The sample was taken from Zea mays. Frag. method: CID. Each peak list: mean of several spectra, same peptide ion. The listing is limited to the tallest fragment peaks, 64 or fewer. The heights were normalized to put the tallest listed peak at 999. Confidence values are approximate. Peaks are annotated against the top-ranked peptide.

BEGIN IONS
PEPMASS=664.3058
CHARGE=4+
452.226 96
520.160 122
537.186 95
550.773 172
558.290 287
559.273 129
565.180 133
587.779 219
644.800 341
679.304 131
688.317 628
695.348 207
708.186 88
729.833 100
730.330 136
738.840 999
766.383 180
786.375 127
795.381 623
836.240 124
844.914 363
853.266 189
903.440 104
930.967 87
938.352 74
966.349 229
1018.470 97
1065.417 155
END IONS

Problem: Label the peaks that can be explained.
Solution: 558.290: y6, 695.348: y7, 766.383: y8, 903.440: y9, 452.226: y9^2, 1018.470: y10, 559.273: y11^2, 587.779: y12^2, 644.800: y13^2, 688.317: y14^2, 738.840: y15^2, 795.381: y16^2, 844.914: y17^2, 565.180: b5, 853.266: b8, 966.349: b9, 1065.417: b10, 729.833: y15-H2O^2, 730.330: y15-NH3^2, 786.375: y16-H2O^2, 708.186: b6-NH3, 836.240: b8-NH3, 537.186: a5, 938.352: a9

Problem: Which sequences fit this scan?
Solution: {"GDDNYC(cam)AGIVLTSNGVDHAHGGAPTR": "confident"}

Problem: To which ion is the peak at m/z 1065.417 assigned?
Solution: The signal at m/z 1065.417 is annotated b10: the first 10 residues (GDDNYCAGIV), charge 1+.

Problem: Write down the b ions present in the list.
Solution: b5, b8, b9 and b10.